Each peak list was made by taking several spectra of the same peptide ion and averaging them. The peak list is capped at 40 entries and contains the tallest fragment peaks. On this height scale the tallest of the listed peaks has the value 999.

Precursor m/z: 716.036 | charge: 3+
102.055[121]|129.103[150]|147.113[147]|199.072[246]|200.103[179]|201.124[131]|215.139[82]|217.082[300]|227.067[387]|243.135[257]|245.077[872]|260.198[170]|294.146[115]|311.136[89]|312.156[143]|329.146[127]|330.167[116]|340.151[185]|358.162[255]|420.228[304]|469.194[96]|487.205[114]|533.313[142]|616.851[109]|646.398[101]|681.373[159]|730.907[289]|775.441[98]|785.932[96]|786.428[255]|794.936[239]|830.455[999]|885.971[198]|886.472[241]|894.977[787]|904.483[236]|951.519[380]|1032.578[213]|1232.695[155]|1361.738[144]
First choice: [+42.0106]-SDLEAQVESLKEELLC[+57.0215]LK (prob. 99%)
Modified residues: acetylation on the N-terminus and carbamidomethylation on C16 | Formula: C92H156N22O34S | Monoisotopic mass: 2145.0875 Da | Intensity explained: 95% | Bond coverage: 15 of 17
Assigned peaks:
a(1) 102.055
y(1)-H2O 129.103
y(1) 147.113
int(AQ) 200.103
int(SL) 201.124
int(LE-CO) 215.139
a(2) 217.082
b(2)-H2O 227.067
int(LE) 243.135
b(2) 245.077
y(2) 260.198
int(EAQ-H2O) 311.136
int(EAQ) 329.146
a(3) 330.167
b(3)-H2O 340.151
b(3) 358.162
y(3) 420.228
b(4)-H2O 469.194
b(4) 487.205
y(4) 533.313
y(10)(2+) 616.851
y(5) 646.398
y(11)(2+) 681.373
y(12)(2+) 730.907
y(6) 775.441
y(13)-H2O(2+) 785.932
y(13)-NH3(2+) 786.428
y(13)(2+) 794.936
y(14)(2+) 830.455
y(15)-H2O(2+) 885.971
y(7)-H2O 886.472
y(15)(2+) 894.977
y(7) 904.483
y(16)(2+) 951.519
y(8) 1032.578
y(10) 1232.695
y(11) 1361.738

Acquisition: Taxon: Homo sapiens. Ion dissociation was performed by HCD.